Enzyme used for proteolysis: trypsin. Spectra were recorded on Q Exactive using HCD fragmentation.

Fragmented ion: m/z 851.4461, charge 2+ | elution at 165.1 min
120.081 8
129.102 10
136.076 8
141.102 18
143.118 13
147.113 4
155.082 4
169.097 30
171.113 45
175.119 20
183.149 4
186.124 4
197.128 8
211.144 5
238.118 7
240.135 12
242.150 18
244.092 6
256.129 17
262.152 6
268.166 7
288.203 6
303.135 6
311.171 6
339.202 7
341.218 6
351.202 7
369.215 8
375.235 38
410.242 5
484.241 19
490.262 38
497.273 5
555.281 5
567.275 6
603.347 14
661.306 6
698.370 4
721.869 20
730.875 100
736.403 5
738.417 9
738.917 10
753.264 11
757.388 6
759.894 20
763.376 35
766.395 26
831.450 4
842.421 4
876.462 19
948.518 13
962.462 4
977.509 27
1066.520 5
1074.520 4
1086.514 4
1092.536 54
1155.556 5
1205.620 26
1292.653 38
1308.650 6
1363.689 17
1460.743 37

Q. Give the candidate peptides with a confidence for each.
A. VAAPASLDTLC[+57.0215]IN[+0.9840]SIR
Certainty: 99%

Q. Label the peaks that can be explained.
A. y13²⁺ (730.875) | y9 (1092.536) | b2 (171.113) | y11 (1292.653) | y3 (375.235) | y4 (490.262) | y13 (1460.743) | y6 (763.376) | internal AP (169.097) | y8 (977.509) | y14²⁺ (766.395) | y10 (1205.620) | y1 (175.119) | y13-H2O²⁺ (721.869) | y7 (876.462) | internal PASLD (484.241) | internal AP-CO (141.102) | b3 (242.150) | y12 (1363.689) | internal PAS (256.129) | y5 (603.347) | a2 (143.118) | internal AAP (240.135) | internal PASL (369.215) | internal PAS-H2O (238.118) | b4 (339.202) | y14-H2O²⁺ (757.388) | y2 (288.203) | internal AAPA (311.171) | b5 (410.242) | b6 (497.273) | y9-H2O (1074.520)

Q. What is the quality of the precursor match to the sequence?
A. From the calculated m/z, 851.4456, an error of +0.5 ppm follows.

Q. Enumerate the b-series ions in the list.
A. b2, b3, b4, b5 and b6.

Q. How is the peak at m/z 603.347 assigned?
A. Peak m/z 603.347 -> y5: the last 5 residues (INSIR), charge 1+.

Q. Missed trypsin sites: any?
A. It has none.